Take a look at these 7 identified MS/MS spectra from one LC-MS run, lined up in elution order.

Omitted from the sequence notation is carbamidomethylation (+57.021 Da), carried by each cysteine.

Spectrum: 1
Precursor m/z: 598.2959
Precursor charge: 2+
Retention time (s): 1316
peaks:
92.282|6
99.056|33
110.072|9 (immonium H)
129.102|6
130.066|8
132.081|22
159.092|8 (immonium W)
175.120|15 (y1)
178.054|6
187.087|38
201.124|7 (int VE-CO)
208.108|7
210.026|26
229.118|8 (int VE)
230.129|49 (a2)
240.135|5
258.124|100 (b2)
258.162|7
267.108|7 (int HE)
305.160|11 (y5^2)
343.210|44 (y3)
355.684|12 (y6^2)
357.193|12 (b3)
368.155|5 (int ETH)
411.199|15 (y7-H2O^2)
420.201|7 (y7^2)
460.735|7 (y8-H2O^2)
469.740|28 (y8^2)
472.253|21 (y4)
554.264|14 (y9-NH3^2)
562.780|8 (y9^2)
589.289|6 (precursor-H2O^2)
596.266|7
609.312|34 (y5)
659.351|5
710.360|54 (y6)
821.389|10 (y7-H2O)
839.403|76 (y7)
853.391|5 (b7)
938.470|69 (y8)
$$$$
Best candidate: AWVETHEPAR
Reliability: near certain
Not ruled out: n/a

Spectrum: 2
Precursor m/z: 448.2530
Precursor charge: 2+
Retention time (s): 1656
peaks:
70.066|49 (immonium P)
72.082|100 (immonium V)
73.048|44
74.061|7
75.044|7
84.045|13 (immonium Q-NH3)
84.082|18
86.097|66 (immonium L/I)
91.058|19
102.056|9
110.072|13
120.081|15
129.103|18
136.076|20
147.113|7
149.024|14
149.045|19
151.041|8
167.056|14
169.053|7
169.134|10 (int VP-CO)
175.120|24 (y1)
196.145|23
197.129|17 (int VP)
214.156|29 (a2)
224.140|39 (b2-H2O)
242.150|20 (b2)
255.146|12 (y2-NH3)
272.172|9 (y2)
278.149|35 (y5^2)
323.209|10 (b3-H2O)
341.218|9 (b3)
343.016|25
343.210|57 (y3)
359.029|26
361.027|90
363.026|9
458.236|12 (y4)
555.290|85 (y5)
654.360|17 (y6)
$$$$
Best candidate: QLVPDAPR
Reliability: near certain
Not ruled out: n/a

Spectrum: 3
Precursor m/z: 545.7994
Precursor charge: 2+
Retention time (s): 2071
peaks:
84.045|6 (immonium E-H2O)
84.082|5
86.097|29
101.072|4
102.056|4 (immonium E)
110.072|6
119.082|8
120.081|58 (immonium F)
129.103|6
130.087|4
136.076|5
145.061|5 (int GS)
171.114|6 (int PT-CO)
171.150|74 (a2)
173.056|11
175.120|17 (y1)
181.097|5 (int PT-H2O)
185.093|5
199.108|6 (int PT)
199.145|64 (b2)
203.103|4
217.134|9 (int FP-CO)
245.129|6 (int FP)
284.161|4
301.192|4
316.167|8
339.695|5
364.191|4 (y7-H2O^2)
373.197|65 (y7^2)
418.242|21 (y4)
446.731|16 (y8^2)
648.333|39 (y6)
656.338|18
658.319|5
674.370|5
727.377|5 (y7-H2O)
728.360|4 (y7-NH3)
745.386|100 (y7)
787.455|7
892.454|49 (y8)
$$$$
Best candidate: VVFPTEGSVR
Reliability: near certain
Not ruled out: n/a

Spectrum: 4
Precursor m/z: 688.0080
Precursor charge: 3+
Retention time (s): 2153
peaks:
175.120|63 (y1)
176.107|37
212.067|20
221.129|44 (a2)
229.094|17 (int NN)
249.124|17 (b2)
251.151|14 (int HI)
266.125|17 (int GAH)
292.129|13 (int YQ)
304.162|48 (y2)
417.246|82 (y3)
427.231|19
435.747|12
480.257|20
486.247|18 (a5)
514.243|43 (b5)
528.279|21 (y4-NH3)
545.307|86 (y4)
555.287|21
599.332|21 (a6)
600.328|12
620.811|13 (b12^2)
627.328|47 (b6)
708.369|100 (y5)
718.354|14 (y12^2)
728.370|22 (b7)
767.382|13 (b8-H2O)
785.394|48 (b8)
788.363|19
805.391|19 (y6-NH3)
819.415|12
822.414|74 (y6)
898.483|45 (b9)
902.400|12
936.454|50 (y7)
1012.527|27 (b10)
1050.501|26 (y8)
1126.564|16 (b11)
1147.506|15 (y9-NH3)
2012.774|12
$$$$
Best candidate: FTGAHITGLNNNNYQIER
Reliability: near certain
Not ruled out: n/a

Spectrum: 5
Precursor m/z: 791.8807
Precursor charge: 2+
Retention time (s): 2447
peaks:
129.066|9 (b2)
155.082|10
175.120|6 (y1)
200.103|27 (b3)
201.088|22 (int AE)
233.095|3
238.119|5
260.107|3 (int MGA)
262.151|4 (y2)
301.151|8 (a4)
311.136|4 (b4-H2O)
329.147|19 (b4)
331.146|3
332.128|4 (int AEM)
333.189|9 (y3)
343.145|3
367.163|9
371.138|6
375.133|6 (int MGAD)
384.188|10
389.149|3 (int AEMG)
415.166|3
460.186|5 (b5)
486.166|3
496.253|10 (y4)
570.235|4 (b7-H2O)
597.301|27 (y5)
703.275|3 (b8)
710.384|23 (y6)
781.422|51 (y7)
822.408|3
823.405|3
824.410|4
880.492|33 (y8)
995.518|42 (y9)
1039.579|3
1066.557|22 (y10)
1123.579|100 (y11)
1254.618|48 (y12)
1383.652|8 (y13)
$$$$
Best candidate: GAAEMGADVAITYASR
Reliability: near certain
Not ruled out: n/a

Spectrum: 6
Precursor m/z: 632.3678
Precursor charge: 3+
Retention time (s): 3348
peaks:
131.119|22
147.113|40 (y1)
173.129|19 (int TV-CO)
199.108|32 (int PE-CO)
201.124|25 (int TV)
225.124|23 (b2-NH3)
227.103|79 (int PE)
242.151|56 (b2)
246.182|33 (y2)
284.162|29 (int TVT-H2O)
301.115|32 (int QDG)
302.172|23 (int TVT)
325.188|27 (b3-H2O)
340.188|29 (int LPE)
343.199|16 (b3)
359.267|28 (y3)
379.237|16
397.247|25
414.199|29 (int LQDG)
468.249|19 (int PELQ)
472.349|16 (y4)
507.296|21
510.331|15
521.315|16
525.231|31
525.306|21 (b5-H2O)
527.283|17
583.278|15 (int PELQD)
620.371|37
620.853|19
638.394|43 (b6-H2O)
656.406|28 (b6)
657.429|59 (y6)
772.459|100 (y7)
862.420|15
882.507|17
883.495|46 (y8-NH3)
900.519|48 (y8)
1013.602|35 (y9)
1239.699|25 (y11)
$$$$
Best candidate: LQTVTLPELQDGQILVK
Reliability: near certain
Not ruled out: n/a

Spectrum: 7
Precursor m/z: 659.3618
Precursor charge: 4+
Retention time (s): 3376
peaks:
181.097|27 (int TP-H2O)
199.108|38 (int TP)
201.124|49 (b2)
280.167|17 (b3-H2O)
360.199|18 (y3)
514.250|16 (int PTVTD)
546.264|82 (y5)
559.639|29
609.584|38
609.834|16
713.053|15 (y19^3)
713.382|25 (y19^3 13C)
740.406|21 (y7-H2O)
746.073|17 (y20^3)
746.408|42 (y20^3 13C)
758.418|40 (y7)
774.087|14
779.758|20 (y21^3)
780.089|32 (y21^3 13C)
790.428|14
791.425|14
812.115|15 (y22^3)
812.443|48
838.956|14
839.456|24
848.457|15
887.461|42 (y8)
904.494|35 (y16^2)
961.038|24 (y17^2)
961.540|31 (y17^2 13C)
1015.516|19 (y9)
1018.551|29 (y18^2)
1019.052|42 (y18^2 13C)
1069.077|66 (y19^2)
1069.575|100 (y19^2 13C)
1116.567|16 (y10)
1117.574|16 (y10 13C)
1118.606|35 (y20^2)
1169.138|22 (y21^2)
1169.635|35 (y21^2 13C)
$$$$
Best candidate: VTPTVTDIIIRATHTQEVLGEQGR
Reliability: near certain
Not ruled out: n/a

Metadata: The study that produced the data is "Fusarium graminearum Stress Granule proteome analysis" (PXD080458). The material is from Fusarium graminearum. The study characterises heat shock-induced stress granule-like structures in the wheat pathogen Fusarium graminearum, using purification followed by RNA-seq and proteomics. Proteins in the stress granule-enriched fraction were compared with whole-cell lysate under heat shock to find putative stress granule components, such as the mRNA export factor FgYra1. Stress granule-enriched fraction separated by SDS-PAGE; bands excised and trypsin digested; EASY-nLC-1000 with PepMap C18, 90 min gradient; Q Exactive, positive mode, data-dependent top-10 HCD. Conditions of this sample: extract: stress granule-enriched fraction. Proteolytic enzyme: trypsin. Measured on Q Exactive.